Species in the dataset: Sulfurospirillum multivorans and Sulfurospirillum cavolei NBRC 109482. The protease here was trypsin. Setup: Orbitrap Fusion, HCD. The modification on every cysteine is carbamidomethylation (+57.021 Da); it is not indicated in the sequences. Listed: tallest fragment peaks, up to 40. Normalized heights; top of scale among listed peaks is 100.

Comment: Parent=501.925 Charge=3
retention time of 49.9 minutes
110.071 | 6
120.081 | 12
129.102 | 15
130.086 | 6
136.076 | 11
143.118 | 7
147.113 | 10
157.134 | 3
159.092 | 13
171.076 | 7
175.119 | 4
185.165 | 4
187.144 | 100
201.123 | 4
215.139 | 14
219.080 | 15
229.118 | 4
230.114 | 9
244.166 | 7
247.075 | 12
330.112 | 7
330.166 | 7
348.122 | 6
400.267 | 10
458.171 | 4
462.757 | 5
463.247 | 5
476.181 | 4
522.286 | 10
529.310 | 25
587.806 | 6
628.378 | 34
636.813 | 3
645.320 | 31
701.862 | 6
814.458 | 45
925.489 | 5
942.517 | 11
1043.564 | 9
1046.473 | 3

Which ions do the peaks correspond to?
m/z 147.113: y1 +K
m/z 244.166: y2 +P
m/z 400.267: y3 +R
m/z 529.310: y4 +E
m/z 628.378: y5 +V
m/z 814.458: y6 +W
m/z 942.517: y7 +Q
m/z 1043.564: y8 +T
m/z 522.286: y8^2
m/z 587.806: y9^2 +M
m/z 645.320: y10^2 +D
m/z 701.862: y11^2 +L
m/z 215.139: b2 +TL
m/z 330.166: b3 +D
m/z 129.102: y1-H2O
m/z 130.086: y1-NH3
m/z 925.489: y7-NH3
m/z 462.757: y7-H2O^2
m/z 463.247: y7-NH3^2
m/z 636.813: y10-NH3^2
m/z 187.144: a2
m/z 201.123: LD-CO internal
m/z 219.080: DM-CO internal
m/z 229.118: LD internal
m/z 230.114: TQ internal
m/z 247.075: DM internal
m/z 330.112: DMT-H2O internal
m/z 348.122: DMT internal
m/z 476.181: DMTQ internal
m/z 159.092: imm(W)

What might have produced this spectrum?
TLDMTQWVERPK
Match confidence: 0.99

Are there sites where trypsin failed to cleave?
Count: 0.

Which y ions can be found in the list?
y1, y2, y3, y4, y5, y6, y7, y8, y9, y10 and y11.

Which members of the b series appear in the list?
b2 and b3.